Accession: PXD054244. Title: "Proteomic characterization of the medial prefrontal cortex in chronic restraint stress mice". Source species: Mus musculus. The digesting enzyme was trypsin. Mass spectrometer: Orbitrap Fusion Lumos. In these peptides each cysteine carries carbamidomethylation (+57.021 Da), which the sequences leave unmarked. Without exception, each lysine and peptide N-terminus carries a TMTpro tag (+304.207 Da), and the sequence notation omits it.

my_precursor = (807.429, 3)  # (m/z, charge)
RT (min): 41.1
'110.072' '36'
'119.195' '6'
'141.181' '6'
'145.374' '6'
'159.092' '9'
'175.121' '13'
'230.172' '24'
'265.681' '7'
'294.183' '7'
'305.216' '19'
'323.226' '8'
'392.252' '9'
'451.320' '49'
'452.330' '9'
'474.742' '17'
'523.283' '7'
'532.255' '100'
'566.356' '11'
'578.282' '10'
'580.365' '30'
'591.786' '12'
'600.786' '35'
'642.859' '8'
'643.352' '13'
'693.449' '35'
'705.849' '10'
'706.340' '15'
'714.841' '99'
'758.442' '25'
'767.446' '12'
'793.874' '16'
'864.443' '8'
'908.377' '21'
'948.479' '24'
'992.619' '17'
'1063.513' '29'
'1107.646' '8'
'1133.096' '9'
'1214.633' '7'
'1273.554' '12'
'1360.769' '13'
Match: ERDQDDHIDWLLEK
Chance of being right: 0.99
Mods: only the fixed ones
Elemental formula: C94[13C]14H168N24[15N]4O34
Monoisotopic mass: 2419.2629 Da
Share of listed intensity explained: 64%
Cleavages seen: 8 of 13
From protein: Vacuolar protein sorting-associated protein 41 homolog (Vps41, Q5KU39)
Species: Mus musculus
Observed mass: 2419.265 Da
Order not shown by the fragments: E1-D5, W10-L11
Fragment assignments: 451.32 [y1] | 580.37 [y2] | 693.45 [y3] | 992.62 [y5] | 1107.65 [y6] | 948.48 [b5] | 474.74 [b5++] | 1063.51 [b6] | 532.26 [b6++] | 600.79 [b7++] | 714.84 [b9++] | 591.79 [b7-H2O++] | 110.07 [H immonium] | 159.09 [W immonium] | 305.22 [intact tag]